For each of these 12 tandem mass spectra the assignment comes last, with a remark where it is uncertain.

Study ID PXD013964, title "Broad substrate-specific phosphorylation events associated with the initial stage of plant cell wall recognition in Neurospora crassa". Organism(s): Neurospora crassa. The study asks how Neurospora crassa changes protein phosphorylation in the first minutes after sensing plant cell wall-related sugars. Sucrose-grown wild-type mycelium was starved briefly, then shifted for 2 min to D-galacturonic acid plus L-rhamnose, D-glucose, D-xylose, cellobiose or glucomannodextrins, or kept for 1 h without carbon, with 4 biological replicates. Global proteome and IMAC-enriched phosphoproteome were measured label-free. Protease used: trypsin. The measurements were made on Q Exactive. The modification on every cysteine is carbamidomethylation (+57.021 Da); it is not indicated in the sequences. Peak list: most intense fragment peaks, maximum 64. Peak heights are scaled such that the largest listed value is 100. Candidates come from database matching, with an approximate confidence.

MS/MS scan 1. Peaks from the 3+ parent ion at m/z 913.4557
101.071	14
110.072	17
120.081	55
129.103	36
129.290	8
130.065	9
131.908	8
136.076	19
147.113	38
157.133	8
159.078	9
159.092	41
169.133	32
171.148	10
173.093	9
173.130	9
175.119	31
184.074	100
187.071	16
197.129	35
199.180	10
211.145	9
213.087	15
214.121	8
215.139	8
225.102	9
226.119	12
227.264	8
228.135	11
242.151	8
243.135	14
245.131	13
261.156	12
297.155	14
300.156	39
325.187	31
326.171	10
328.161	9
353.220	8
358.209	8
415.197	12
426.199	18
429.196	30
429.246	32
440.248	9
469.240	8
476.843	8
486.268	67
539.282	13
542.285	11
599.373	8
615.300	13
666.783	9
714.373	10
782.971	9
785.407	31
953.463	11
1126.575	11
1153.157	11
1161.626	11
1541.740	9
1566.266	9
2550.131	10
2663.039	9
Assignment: DAIELDTPAQEIWEVLEAVEGPANK with an M+1 precursor
Estimated confidence: 85%
Runners-up: n/a
PTMs: none
Fragment annotation: 147.11 = y1; 261.16 = y2; 429.25 = y4; 486.27 = y5; 615.30 = y6; 714.37 = y7; 785.41 = y8; 187.07 = b2; 300.16 = b3; 429.20 = b4; 542.29 = b5; 129.10 = y1-H2O; 469.24 = y5-NH3; 159.08 = a2; 226.12 = int. GPA; 297.16 = int. PAQ; 415.20 = int. WEV; 426.20 = int. PAQE; 539.28 = int. PAQEI; 101.07 = immonium Q; 159.09 = immonium W

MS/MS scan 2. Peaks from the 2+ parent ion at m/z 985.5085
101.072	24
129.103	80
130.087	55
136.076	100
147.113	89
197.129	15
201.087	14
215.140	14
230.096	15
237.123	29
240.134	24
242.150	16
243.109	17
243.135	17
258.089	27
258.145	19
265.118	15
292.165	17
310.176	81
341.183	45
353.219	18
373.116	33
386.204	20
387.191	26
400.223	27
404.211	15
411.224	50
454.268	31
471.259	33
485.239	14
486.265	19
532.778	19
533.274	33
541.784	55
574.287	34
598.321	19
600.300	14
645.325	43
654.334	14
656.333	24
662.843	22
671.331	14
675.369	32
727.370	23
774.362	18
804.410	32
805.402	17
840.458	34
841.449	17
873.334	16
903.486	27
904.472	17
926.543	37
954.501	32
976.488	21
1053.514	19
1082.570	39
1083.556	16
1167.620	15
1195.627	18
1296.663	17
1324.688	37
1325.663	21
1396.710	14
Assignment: QLREEALNQLEAYTYK with an M+1 precursor
Estimated confidence: 99%
Runners-up: n/a
PTMs: none
Fragment annotation: 147.11 = y1; 310.18 = y2; 411.22 = y3; 574.29 = y4; 645.33 = y5; 774.36 = y6; 242.15 = b2; 656.33 = b5; 727.37 = b6; 840.46 = b7; 954.50 = b8; 541.78 = b9++; 598.32 = b10++; 1324.69 = b11; 662.84 = b11++; 129.10 = y1-H2O; 130.09 = y1-NH3; 292.17 = y2-H2O; 532.78 = b9-H2O++; 533.27 = b9-NH3++; 654.33 = b11-NH3++; 101.07 = a1; 976.49 = prec-NH3++; 201.09 = int. EA; 215.14 = int. LE-CO; 237.12 = int. YT-CO; 243.11 = int. NQ; 243.14 = int. LE; 265.12 = int. YT; 485.24 = int. NQLE; 136.08 = immonium Y

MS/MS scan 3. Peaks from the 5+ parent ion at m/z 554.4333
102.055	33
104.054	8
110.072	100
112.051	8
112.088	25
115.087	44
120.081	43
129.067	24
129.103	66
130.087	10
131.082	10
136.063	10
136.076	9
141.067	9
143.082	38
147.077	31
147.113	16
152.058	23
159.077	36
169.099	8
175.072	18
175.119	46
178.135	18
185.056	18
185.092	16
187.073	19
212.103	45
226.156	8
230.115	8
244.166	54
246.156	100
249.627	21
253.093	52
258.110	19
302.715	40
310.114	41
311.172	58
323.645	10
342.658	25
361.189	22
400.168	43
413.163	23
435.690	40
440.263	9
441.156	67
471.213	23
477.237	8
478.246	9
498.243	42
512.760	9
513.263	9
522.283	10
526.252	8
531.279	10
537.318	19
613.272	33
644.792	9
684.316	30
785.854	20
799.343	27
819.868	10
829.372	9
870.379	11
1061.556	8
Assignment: SSSFHRPRS[+79.9663]PSMDDSAAADADHDAR with an M+2 precursor
Estimated confidence: 70%
Runners-up: SSS[+79.9663]FHRPRSPSMDDSAAADADHDAR with an M+2 precursor 10%; SSSFHRPRSPS[+79.9663]MDDSAAADADHDAR with an M+2 precursor 5%; SSSFHRPRSPSMDDS[+79.9663]AAADADHDAR with an M+2 precursor 5%
Localization is not certain.
Fragment annotation, assuming the first: 175.12 = y1; 246.16 = y2; 361.19 = y3; 498.24 = y4; 249.63 = y4++; 613.27 = y5; 684.32 = y6; 342.66 = y6++; 799.34 = y7; 400.17 = y7++; 870.38 = y8; 435.69 = y8++; 471.21 = y9++; 175.07 = b2; 478.25 = b8++; 512.76 = b9-H3PO4++; 644.79 = b11-H2O++; 147.08 = a2; 115.09 = int. AA-CO; 131.08 = int. SA-CO; 141.07 = int. SA-H2O; 143.08 = int. AA; 159.08 = int. SA; 185.09 = int. PS; 187.07 = int. AD; 212.10 = int. SAA-H2O; 230.12 = int. SAA; 253.09 = int. DH; 258.11 = int. AAD; 104.05 = immonium M; 110.07 = immonium H; 112.09 = immonium R-NH3; 120.08 = immonium F; 513.26 = b9-H3PO4++ isotope

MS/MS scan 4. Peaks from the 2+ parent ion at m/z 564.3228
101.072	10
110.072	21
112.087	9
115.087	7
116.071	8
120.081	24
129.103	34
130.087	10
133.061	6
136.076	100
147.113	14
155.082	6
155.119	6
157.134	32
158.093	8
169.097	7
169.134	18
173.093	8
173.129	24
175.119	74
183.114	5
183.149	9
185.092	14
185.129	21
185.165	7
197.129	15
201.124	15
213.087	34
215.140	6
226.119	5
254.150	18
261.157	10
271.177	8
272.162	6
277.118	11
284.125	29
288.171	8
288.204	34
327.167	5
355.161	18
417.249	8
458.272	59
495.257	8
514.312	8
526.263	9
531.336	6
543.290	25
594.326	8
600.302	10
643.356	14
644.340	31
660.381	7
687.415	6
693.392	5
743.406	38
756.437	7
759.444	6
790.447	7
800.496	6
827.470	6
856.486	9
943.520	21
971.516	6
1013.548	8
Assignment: ALSIVTPE[+14.0157]QR
Estimated confidence: 85%
Runners-up: n/a
PTMs: methylation on E8
Fragment annotation: 175.12 = y1; 543.29 = y4; 644.34 = y5; 743.41 = y6; 856.49 = y7; 943.52 = y8; 185.13 = b2; 272.16 = b3; 158.09 = y1-NH3; 526.26 = y4-NH3; 254.15 = b3-H2O; 157.13 = a2; 101.07 = immonium Q; 112.09 = immonium R-NH3

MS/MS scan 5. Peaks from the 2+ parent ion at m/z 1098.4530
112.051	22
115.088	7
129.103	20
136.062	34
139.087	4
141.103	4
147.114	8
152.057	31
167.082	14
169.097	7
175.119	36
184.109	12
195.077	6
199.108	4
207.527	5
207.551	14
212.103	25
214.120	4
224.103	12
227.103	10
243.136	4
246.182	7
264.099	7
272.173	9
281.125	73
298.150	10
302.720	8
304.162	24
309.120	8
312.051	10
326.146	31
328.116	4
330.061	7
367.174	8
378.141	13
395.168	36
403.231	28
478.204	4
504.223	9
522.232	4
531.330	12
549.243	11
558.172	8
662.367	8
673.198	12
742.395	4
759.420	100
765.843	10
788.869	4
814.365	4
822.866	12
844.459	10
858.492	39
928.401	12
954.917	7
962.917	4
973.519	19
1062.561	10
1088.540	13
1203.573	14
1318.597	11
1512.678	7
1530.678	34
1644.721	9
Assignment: ATS[+79.9663]PNNPDDDDDVPMKVER with an M+1 precursor
Estimated confidence: 95%
Runners-up: n/a
PTMs: phosphorylation on S3
Fragment annotation: 175.12 = y1; 304.16 = y2; 403.23 = y3; 531.33 = y4; 662.37 = y5; 759.42 = y6; 858.49 = y7; 973.52 = y8; 1088.54 = y9; 1203.57 = y10; 1318.60 = y11; 1530.68 = y13; 765.84 = y13++; 1644.72 = y14; 822.87 = y14++; 742.40 = y6-NH3; 1512.68 = y13-H2O; 962.92 = y17-H3PO4++; 184.11 = int. PN-CO; 212.10 = int. PN; 326.15 = int. PNN; 328.12 = int. PDD; 558.17 = int. PDDDD; 673.20 = int. PDDDDD

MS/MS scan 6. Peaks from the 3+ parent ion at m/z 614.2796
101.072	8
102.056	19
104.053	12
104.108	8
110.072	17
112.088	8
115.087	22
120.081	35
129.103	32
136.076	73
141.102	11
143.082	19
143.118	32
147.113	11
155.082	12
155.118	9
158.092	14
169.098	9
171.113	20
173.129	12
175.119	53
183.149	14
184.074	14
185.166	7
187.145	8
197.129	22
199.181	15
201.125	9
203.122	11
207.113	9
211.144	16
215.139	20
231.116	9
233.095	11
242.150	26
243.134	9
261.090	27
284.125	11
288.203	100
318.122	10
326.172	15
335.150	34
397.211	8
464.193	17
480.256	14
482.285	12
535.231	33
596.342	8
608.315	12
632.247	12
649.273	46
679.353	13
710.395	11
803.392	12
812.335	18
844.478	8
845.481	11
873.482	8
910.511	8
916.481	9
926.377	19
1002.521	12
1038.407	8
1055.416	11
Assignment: AAVMEIGLENYNAECR with an M+1 precursor
Estimated confidence: 98%
Runners-up: n/a
PTMs: only the fixed ones
Fragment annotation: 175.12 = y1; 335.15 = y2; 464.19 = y3; 535.23 = y4; 649.27 = y5; 812.34 = y6; 926.38 = y7; 1055.42 = y8; 143.08 = b2; 242.15 = b3; 158.09 = y1-NH3; 318.12 = y2-NH3; 632.25 = y5-NH3; 115.09 = a2; 102.06 = immonium E; 104.05 = immonium M; 112.09 = immonium R-NH3; 136.08 = immonium Y

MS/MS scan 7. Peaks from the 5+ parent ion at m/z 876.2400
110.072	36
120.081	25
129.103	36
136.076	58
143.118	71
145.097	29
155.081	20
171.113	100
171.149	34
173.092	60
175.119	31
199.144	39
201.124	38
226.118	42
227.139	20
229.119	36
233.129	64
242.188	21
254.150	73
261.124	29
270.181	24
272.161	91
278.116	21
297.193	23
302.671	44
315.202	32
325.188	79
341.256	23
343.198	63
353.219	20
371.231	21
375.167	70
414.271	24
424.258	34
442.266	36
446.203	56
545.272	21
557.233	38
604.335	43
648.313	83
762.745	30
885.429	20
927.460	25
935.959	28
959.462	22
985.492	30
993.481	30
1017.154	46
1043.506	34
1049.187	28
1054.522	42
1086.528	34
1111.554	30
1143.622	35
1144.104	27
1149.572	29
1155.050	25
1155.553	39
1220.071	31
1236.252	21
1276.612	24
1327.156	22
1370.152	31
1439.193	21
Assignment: VATAVVEPYNAVLATHSTLEHSDVTFLVDNEAVYDICRR with an M+2 precursor
Estimated confidence: 75%
Runners-up: VATAVVEPYN[+0.9840]AVLATHSTLEHSDVTFLVDNEAVYDICRR with an M+1 precursor 10%
The 1 Da shift has two readings: isotope or deamidation.
Fragment annotation, assuming the first: 175.12 = y1; 604.34 = y4; 302.67 = y4++; 648.31 = y10++; 885.43 = y14++; 935.96 = y15++; 985.49 = y16++; 1086.53 = y18++; 1155.05 = y19++; 1370.15 = y23++; 959.46 = y24+++; 1054.52 = y27+++; 171.11 = b2; 272.16 = b3; 343.20 = b4; 442.27 = b5; 254.15 = b3-H2O; 325.19 = b4-H2O; 424.26 = b5-H2O; 143.12 = a2; 315.20 = a4; 414.27 = a5; 145.10 = int. AT-CO; 155.08 = int. AT-H2O; 171.15 = int. VV-CO; 173.09 = int. AT; 199.14 = int. VV; 201.12 = int. VT; 229.12 = int. VE; 233.13 = int. PY-CO; 261.12 = int. PY; 270.18 = int. AVV; 278.12 = int. YN; 371.23 = int. TAVV; 375.17 = int. PYN; 446.20 = int. PYNA; 545.27 = int. PYNAV; 110.07 = immonium H; 120.08 = immonium F; 136.08 = immonium Y; 1155.55 = y19++ isotope

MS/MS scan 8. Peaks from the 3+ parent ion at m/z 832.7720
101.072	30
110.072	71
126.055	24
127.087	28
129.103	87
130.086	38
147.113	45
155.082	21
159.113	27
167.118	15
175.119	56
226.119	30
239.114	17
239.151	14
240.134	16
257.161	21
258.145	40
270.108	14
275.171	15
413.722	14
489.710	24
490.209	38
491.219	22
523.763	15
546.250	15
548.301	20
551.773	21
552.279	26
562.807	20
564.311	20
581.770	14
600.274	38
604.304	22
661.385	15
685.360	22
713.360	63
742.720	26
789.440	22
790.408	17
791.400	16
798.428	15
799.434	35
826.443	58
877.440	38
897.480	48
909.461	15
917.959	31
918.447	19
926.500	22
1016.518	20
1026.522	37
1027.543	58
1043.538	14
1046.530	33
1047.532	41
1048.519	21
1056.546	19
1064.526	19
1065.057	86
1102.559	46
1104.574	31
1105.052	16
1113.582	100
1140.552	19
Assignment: RAEENLLAENQSITHQLTATQK with an M+1 precursor
Estimated confidence: 98%
Runners-up: n/a
PTMs: none
Fragment annotation: 147.11 = y1; 275.17 = y2; 548.30 = y5; 661.39 = y6; 789.44 = y7; 926.50 = y8; 1027.54 = y9; 600.27 = b5; 713.36 = b6; 826.44 = b7; 413.72 = b7++; 897.48 = b8; 1026.52 = b9; 1140.55 = b10; 917.96 = b16++; 129.10 = y1-H2O; 130.09 = y1-NH3; 257.16 = y2-H2O; 258.15 = y2-NH3; 909.46 = y8-NH3; 791.40 = y14-NH3++; 1016.52 = b18-NH3++; 1102.56 = b20-NH3++; 685.36 = a6; 101.07 = immonium Q; 110.07 = immonium H

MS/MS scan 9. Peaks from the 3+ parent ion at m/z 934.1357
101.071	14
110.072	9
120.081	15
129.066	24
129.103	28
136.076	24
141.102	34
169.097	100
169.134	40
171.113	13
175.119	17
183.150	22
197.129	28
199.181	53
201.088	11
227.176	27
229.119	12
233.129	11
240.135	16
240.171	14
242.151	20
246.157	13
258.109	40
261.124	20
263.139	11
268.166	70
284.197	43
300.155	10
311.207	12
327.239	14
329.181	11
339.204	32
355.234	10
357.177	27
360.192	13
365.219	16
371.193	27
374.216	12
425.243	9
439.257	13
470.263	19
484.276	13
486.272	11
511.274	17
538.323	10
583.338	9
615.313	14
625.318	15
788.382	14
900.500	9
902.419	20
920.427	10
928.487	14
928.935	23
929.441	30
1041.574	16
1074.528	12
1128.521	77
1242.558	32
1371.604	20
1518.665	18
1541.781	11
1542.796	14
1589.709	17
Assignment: LLGAEVYPVPAVAFENPENYNHQAR with an M+2 precursor
Estimated confidence: 99%
Runners-up: n/a
PTMs: none
Fragment annotation: 175.12 = y1; 246.16 = y2; 374.22 = y3; 511.27 = y4; 625.32 = y5; 788.38 = y6; 902.42 = y7; 1128.52 = y9; 1242.56 = y10; 1371.60 = y11; 1518.67 = y12; 1589.71 = y13; 928.94 = y16++; 227.18 = b2; 284.20 = b3; 355.23 = b4; 484.28 = b5; 583.34 = b6; 920.43 = y16-NH3++; 199.18 = a2; 327.24 = a4; 242.15 = int. LGA; 258.11 = int. GAE; 268.17 = int. VPA; 300.16 = int. AEV; 339.20 = int. PAVA; 357.18 = int. GAEV; 360.19 = int. VYP; 365.22 = int. PVPA; 371.19 = int. LGAE; 486.27 = int. PAVAF; 615.31 = int. PAVAFE; 101.07 = immonium Q; 110.07 = immonium H; 120.08 = immonium F; 136.08 = immonium Y; 929.44 = y16++ isotope

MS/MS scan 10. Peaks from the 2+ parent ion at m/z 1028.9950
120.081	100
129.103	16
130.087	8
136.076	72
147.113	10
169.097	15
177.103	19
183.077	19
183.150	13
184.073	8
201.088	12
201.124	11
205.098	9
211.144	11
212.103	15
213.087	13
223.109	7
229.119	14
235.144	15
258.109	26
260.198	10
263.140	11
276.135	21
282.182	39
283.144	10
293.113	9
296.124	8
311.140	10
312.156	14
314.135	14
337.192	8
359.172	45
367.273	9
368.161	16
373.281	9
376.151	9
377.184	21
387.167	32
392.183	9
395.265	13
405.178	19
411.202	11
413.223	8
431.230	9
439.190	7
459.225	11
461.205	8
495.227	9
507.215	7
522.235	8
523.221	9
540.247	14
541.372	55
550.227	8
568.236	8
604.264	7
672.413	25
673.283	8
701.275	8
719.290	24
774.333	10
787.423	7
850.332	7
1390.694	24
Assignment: EAGFYVPDTFE[+14.0157]DMPALLK
Estimated confidence: 45%
Runners-up: EAGFYVPDTFED[+14.0157]MPALLK 20%; EAGFYVPD[+14.0157]TFEDMPALLK 20%
Localization is not certain.
Fragment annotation, assuming the first: 147.11 = y1; 260.20 = y2; 373.28 = y3; 541.37 = y5; 672.41 = y6; 1390.69 = y12; 201.09 = b2; 258.11 = b3; 405.18 = b4; 568.24 = b5; 129.10 = y1-H2O; 130.09 = y1-NH3; 183.08 = b2-H2O; 387.17 = b4-H2O; 550.23 = b5-H2O; 377.18 = a4; 540.25 = a5; 169.10 = int. PA; 177.10 = int. GF-CO; 205.10 = int. GF; 213.09 = int. PD; 235.14 = int. YV-CO; 263.14 = int. YV; 276.14 = int. AGF; 282.18 = int. PAL; 283.14 = int. FY-CO; 296.12 = int. PDT-H2O; 311.14 = int. FY; 312.16 = int. VPD; 314.14 = int. PDT; 368.16 = int. GFY; 392.18 = int. TFE[+14.0157]; 395.27 = int. PALL; 413.22 = int. MPAL; 461.21 = int. PDTF; 604.26 = int. PDTFE[+14.0157]; 719.29 = int. PDTFE[+14.0157]D; 120.08 = immonium F; 136.08 = immonium Y

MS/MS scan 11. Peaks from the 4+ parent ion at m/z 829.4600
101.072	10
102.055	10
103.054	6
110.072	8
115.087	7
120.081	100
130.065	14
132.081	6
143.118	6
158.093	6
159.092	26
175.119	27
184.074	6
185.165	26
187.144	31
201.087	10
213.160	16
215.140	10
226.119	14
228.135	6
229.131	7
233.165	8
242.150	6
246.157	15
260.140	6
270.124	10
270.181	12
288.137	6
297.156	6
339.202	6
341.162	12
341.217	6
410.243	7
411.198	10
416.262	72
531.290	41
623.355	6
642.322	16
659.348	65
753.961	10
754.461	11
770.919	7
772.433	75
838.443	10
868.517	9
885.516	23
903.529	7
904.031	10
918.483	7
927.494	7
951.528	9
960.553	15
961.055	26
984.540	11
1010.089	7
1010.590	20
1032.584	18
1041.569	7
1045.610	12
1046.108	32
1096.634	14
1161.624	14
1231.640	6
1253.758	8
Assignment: IVGASPQGQLVATILHPNGNIAEFLLQDGLAR with an M+2 precursor
Estimated confidence: 70%
Runners-up: IVGASPQGQLVATILHPN[+0.9840]GNIAEFLLQDGLAR with an M+1 precursor 15%
The 1 Da shift has two readings: isotope or deamidation.
Fragment annotation, assuming the first: 175.12 = y1; 246.16 = y2; 416.26 = y4; 531.29 = y5; 659.35 = y6; 772.43 = y7; 885.52 = y8; 1032.58 = y9; 1161.62 = y10; 213.16 = b2; 270.18 = b3; 341.22 = b4; 838.44 = b9; 951.53 = b10; 984.54 = b20++; 158.09 = y1-NH3; 229.13 = y2-NH3; 642.32 = y6-NH3; 410.24 = b5-H2O; 185.17 = a2; 187.14 = int. TI-CO; 201.09 = int. AE; 215.14 = int. TI; 226.12 = int. PQ; 228.14 = int. NI; 242.15 = int. QL; 411.20 = int. PQGQ; 623.36 = int. PQGQLV; 101.07 = immonium Q; 102.06 = immonium E; 110.07 = immonium H; 120.08 = immonium F

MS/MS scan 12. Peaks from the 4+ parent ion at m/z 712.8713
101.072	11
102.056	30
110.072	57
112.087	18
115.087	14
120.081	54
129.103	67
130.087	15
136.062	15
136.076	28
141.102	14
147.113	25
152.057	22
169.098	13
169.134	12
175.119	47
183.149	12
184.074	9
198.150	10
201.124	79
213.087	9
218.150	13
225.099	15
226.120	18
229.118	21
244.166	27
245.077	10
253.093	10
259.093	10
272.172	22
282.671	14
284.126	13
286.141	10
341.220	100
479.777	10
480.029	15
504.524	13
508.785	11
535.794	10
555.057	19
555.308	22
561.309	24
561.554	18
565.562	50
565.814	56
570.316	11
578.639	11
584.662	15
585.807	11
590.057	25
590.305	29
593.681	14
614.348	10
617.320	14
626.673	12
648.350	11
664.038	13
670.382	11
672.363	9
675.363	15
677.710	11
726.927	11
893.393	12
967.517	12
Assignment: KKSVPHIS[+79.9663]LPQIDEEVEEATPVPPK with an M+1 precursor
Estimated confidence: 35%
Runners-up: KKS[+79.9663]VPHISLPQIDEEVEEATPVPPK with an M+1 precursor 25%
Localization is not certain.
Fragment annotation, assuming the first: 147.11 = y1; 244.17 = y2; 341.22 = y3; 967.52 = y9; 129.10 = b2++; 535.79 = b9++; 648.35 = b11++; 130.09 = y1-NH3; 101.07 = immonium Q; 102.06 = immonium E; 110.07 = immonium H